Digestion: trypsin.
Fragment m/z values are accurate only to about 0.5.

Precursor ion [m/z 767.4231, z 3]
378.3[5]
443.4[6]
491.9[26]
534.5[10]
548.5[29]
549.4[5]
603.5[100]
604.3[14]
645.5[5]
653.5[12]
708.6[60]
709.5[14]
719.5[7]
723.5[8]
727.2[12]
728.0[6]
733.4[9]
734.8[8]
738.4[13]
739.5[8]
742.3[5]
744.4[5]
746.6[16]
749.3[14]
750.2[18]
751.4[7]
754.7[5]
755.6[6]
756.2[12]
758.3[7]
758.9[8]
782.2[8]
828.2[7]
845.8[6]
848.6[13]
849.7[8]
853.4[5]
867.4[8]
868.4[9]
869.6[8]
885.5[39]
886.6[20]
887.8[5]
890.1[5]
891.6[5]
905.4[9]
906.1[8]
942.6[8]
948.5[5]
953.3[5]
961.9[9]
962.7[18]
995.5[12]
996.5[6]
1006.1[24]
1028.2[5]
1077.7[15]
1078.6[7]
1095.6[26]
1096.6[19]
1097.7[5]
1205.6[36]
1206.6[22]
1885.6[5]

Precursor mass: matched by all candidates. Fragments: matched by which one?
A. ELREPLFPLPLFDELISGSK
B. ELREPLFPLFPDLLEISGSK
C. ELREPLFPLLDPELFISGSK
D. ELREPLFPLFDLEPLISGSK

A = ELREPLFPLPLFDELISGSK.

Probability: 0.99
Annotated peaks: 378.3 (y4) | 443.4 (b7++) | 491.9 (b8++) | 548.5 (b9++) | 603.5 (y11++) | 604.3 (y6) | 653.5 (b11++) | 708.6 (y13++) | 727.2 (b12++) | 733.4 (y7) | 738.4 (b6) | 739.5 (b6 iso1) | 782.2 (y14++) | 867.4 (b7-H2O) | 868.4 (b7-NH3) | 885.5 (b7) | 886.6 (b7 iso1) | 905.4 (b15++) | 942.6 (y17-H2O++) | 961.9 (b16++) | 995.5 (y9) | 1077.7 (b19++ or b9-H2O) | 1095.6 (b9) | 1096.6 (b9 iso1) | 1205.6 (y11) | 1206.6 (y11 iso1)